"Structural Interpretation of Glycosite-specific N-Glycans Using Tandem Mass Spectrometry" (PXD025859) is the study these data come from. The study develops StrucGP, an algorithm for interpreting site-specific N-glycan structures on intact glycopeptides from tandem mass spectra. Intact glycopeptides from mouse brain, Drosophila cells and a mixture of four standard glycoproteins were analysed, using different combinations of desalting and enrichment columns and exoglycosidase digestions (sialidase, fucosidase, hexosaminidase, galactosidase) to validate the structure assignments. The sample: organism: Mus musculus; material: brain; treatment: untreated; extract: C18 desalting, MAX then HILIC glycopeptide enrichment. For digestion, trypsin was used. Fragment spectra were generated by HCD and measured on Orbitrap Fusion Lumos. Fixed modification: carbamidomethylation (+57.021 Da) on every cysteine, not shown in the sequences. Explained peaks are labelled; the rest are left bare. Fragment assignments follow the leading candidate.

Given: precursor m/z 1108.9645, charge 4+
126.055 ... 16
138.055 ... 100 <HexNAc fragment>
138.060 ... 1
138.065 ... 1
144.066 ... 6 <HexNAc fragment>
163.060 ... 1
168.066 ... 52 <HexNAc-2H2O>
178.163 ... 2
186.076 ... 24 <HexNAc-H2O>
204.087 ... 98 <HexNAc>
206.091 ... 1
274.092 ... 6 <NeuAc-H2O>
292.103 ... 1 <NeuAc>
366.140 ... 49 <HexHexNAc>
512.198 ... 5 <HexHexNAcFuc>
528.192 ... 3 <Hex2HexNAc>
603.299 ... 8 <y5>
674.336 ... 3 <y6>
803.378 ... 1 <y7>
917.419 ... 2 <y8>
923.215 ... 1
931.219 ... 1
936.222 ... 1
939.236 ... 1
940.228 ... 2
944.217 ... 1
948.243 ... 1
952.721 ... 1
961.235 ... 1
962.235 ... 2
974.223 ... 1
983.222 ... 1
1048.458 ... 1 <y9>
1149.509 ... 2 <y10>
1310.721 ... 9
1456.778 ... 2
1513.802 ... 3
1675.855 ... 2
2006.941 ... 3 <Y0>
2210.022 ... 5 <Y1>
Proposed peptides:
#1 AVISMLN[+2424.8671]ETMNEAPEETK selected as M+1 - fairly high
Modifications: an N-glycan of composition HexNAc5Hex6Fuc1NeuAc1 on N7; Molecular formula: C176H291N27O99S2; Theoretical neutral mass: 4430.8008 Da; Bonds covered: 6 of 17; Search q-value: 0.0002; Protein: Excitatory amino acid transporter 2 (Slc1a2, P43006); Location: 209-226; Protein's organism: Mus musculus; Precursor neutral mass: 4431.829 Da (M+1 peak); Stretches of unproven order: A1-E8, P14-K18